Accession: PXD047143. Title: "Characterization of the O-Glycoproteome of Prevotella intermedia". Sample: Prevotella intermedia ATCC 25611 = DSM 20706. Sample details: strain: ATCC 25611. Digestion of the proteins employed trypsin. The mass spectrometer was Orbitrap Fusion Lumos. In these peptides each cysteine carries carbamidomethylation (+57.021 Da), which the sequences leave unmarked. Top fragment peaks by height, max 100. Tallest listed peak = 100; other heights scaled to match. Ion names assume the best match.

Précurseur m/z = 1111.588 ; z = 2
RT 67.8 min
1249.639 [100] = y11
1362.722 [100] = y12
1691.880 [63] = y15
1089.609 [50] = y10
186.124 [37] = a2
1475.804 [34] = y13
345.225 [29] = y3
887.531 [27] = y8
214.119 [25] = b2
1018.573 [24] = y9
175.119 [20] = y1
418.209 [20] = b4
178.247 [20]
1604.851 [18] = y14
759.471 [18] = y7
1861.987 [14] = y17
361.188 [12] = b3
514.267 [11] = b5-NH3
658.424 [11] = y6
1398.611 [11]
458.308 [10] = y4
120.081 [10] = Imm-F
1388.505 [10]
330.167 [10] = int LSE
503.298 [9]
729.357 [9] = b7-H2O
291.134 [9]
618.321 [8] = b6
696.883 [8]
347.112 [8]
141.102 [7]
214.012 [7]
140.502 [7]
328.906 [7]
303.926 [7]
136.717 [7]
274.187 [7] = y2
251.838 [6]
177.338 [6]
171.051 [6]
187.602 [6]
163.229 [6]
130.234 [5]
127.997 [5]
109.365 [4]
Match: NVFGLSELLCAMQTSLIAVR
Confidence in the match: very high, 99%
Explained intensity: 81%
Bond coverage: 17 of 19
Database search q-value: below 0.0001
Precursor neutral mass: 2221.161 Da
Order not shown by the fragments: N1-V2, S15-L16